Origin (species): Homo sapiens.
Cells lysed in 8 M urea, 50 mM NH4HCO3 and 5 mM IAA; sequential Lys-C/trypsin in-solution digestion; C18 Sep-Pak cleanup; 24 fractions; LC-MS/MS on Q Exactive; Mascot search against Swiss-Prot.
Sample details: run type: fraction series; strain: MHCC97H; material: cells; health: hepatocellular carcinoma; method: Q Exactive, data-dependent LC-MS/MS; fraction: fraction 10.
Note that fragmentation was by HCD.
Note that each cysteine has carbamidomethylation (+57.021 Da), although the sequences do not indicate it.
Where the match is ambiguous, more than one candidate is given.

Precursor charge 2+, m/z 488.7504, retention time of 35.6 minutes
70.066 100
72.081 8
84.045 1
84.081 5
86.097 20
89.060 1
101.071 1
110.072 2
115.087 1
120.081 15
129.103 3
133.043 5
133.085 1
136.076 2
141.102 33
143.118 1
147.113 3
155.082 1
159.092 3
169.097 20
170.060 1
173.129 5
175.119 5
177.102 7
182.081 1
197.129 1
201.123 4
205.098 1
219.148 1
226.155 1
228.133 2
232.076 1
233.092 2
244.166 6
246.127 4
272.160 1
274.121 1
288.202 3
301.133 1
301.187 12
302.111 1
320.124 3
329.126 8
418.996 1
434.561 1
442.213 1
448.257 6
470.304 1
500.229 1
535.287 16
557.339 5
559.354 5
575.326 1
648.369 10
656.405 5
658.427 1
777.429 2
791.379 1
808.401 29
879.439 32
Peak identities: {"Imm-P": 70.066, "Imm-K-NH3": 84.081, "Imm-L/I": 86.097, "Imm-F": 120.081, "y1-H2O": 129.103, "Imm-C(cam)": 133.043, "a2": 141.102, "y1": 147.113, "GP internal": 155.082, "b2": 169.097, "IS-CO internal": 173.129, "FG-CO internal": 177.102, "IS internal": 201.123, "FG internal": 205.098, "y2-H2O": 226.155, "AC internal": 232.076, "y2": 244.166, "CI-CO internal": 246.127, "CI internal": 274.121, "a3": 301.133, "y3": 301.187, "b3": 329.126, "b4": 442.213, "y4": 448.257, "y5": 535.287, "y6": 648.369, "y7-NH3": 791.379, "y7": 808.401, "y8": 879.439}
Candidate: PACISFGPK (99%)
PTMs: only the fixed ones
Elemental formula: C44H69N11O12S
Error: +1.5 ppm
Explained intensity: 84%
Bond coverage: 8 of 8
Source protein: Heat shock 70 kDa protein 4 (HSPA4, P34932)
Protein positions: 36-44
Taxon: Homo sapiens